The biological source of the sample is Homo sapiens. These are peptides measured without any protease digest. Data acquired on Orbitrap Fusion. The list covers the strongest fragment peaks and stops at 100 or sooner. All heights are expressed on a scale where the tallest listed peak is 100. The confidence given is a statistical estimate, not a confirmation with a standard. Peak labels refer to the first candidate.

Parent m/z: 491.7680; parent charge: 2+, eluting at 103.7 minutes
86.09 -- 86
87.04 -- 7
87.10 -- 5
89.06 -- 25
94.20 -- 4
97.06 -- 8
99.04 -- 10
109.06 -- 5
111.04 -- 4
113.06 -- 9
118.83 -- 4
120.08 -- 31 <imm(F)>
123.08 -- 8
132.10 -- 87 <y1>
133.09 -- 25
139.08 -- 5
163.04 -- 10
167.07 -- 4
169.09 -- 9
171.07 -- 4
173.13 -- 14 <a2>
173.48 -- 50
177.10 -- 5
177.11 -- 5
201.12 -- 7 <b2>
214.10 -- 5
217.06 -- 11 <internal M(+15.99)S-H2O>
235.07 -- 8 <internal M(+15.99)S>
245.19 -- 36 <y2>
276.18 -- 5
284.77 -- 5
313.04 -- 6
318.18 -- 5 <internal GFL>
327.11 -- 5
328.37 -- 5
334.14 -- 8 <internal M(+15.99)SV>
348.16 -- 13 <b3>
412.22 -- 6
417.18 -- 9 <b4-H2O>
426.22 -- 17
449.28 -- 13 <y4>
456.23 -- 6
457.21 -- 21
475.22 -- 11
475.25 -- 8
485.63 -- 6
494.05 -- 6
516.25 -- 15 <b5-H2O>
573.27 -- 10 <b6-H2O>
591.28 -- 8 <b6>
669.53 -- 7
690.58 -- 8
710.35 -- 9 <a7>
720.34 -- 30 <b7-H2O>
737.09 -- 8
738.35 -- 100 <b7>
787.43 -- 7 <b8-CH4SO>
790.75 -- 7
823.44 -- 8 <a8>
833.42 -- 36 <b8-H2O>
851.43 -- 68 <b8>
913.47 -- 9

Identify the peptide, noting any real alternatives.
* SLM(+15.99)SVGFLL	0.99

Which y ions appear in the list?
y1, y2 and y4.